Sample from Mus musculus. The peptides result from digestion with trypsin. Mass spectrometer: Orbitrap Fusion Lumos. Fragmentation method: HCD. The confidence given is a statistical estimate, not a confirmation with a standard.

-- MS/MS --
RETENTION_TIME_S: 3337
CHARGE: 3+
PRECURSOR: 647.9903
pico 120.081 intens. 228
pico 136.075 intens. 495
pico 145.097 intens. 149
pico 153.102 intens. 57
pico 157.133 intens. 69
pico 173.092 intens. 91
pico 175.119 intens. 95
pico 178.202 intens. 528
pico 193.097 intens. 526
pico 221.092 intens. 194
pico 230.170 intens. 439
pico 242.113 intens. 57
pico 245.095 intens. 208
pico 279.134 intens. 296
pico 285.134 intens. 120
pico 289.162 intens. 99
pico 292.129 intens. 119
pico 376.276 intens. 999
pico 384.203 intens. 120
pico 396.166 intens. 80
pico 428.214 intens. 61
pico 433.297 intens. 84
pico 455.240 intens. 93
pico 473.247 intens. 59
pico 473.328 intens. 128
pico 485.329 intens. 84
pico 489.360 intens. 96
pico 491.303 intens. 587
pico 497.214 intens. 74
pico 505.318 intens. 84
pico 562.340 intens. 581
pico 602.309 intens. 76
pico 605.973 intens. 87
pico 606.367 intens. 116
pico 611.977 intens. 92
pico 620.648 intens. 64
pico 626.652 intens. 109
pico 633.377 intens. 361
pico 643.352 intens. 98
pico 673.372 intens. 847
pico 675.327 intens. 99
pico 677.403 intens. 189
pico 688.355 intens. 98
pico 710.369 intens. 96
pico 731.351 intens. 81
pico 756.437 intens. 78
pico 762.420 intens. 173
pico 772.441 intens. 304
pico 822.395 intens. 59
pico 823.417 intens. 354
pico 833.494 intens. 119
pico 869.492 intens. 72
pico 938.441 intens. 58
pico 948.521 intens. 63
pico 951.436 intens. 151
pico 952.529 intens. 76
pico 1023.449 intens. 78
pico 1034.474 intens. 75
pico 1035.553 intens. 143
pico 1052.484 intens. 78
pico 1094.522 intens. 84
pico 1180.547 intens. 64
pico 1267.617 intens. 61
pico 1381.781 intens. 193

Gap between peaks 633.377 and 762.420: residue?
The residue mass of glutamate (E) is 129.043, which matches the gap of 129.043.

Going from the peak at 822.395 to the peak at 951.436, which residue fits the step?
Difference 129.041, in line with glutamate (E) (residue mass 129.043).

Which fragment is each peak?
120.081: Imm-F
136.075: Imm-Y
193.097: a2
221.092: b2
230.170: cleaved tag
285.134: int. HF
292.129: b3
376.276: y1
384.203: int. FVH
455.240: int. AFVH
491.303: y2
562.340: y3
633.377: y4
675.327: b6
762.420: y5
822.395: b7
951.436: b8
1034.474: b9-18
1052.484: b9
1180.547: b10

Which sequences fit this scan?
{"GYAFVHFETQEAADK[TMT6plex]": 0.99}

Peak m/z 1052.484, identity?
Assignment for m/z 1052.484: b9, i.e. the first 9 residues (GYAFVHFET), charge 1+.

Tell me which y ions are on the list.
y1, y2, y3, y4 and y5.

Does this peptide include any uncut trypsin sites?
None present.

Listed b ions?
b2, b3, b6, b7, b8, b9 and b10.